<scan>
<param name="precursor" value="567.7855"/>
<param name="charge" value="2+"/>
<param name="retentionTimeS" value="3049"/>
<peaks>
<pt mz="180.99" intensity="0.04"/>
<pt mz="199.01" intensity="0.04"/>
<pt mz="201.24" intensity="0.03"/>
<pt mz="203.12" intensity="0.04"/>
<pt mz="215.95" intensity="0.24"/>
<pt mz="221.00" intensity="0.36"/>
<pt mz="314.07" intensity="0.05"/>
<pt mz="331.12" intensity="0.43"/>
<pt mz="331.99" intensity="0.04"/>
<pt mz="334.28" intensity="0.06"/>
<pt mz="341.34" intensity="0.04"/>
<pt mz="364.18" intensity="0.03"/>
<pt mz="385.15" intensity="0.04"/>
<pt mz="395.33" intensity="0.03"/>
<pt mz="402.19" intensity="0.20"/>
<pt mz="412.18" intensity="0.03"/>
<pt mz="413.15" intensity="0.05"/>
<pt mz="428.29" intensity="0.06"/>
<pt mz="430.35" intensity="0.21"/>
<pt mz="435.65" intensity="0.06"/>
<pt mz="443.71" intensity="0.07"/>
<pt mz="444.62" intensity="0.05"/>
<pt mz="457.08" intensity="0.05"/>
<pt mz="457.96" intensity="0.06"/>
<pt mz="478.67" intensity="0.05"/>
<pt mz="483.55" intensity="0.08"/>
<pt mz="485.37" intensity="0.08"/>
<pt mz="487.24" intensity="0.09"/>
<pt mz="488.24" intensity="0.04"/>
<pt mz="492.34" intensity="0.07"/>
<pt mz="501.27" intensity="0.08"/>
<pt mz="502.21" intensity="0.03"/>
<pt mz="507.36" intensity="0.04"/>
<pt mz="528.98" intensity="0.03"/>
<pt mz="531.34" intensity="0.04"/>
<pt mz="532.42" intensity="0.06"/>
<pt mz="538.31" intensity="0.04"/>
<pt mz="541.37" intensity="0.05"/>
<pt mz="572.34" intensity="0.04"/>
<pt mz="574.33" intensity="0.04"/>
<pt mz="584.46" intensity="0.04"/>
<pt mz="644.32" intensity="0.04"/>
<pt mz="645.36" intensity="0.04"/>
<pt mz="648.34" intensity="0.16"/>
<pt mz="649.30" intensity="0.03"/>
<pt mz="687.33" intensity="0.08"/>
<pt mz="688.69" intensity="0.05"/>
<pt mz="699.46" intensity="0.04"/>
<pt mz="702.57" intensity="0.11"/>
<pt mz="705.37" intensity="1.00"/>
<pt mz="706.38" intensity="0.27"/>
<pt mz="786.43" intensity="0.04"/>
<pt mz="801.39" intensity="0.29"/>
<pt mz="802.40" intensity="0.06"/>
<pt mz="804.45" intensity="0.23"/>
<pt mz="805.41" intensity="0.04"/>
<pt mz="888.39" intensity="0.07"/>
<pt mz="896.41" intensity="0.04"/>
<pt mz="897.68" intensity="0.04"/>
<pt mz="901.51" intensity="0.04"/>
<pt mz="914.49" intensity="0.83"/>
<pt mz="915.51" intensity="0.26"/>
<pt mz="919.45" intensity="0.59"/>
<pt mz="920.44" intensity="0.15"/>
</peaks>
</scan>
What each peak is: 221.00 y2, 334.28 y3, 648.34 y6, 705.37 y7, 804.45 y8, 919.45 y9, 215.95 b2, 331.12 b3, 430.35 b4, 487.24 b5, 574.33 b6, 801.39 b8, 914.49 b9, 203.12 y2-18, 687.33 y7-18, 786.43 y8-18, 901.51 y9-18, 199.01 b2-17, 314.07 b3-17, 412.18 b4-18, 413.15 b4-17, 896.41 b9-18, 402.19 a4, 488.24 b5 13C, 649.30 y6 13C, 706.38 y7 13C, 802.40 b8 13C, 805.41 y8 13C, 915.51 b9 13C, 920.44 y9 13C
Likeliest peptide: SQDVGSKVISD (0.99)
Elemental formula: C46H79N13O20 | Theoretical neutral mass: 1133.5564 Da | Mass error: +0.0 ppm | Explained intensity: 78% | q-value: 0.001 | Species: Schizosaccharomyces pombe | Order not shown by the fragments: S1-Q2, K7-V8, S10-D11

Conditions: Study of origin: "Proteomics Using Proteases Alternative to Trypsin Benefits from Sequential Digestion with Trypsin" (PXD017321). The sample was obtained from Schizosaccharomyces pombe OY26. Recorded for this sample: strain: oy26; material: whole cell lysate; extract: in-gel digest with GluC. Protease for the digest: Glu-C. Precursors were fragmented using CID; instrument: LTQ Orbitrap Elite. Low-resolution MS/MS; allow 0.5 m/z on fragment masses.